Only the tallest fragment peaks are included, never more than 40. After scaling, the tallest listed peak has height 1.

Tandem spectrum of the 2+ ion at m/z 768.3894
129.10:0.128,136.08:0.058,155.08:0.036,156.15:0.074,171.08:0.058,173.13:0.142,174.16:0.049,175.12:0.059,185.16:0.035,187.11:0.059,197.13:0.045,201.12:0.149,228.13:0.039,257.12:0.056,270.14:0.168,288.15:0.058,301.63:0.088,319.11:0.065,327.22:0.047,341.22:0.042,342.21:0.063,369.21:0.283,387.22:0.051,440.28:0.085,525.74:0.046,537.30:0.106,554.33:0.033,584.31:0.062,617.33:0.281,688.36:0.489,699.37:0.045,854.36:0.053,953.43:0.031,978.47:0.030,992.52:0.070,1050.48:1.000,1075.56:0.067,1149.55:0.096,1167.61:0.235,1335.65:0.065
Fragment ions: 136.08 Y immonium | 173.13 a2 | 175.12 y1 | 187.11 internal-VS | 197.13 internal-VP | 201.12 b2 | 270.14 b3-H2O | 288.15 b3 | 369.21 b4-H2O | 387.22 b4 | 525.74 y10^2 | 854.36 y8 | 953.43 y9 | 1050.48 y10 | 1149.55 y11 | 1335.65 y13
Ranked matches:
- TVSVVPVYSEGEGGR (99%)
PTMs: none
Calculated mass: 1534.7627 Da
Error: +1.0 ppm
Matched intensity: 51%
Backbone bonds with an ion: 7 of 14
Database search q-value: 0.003
Neutral mass: 1534.764 Da
Cleavage: one end was not made by the enzyme
Residues the ladder does not order: T1-V2, Y8-G14

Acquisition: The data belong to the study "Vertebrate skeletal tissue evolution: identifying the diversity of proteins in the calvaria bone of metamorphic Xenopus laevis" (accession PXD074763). Biological source: Xenopus laevis. Stage NF60 calvaria cleaned with collagenase/trypsin and dried, chondroitinase-treated, then extracted sequentially with 4 M guanidine (E1) and 0.5 M EDTA (E2). SP3 cleanup and trypsin digestion, reversed-phase nanoLC on UltiMate 3000 with Q Exactive HF-X, HCD. The sample: material: calvaria bone (frontoparietal); time: stage NF60 (metamorphic tadpole). The peptides come from proteins digested with trypsin. The spectra were recorded on Q Exactive HF-X. Multiply charged fragments may be listed at their singly charged m/z, since the data were charge-deconvoluted.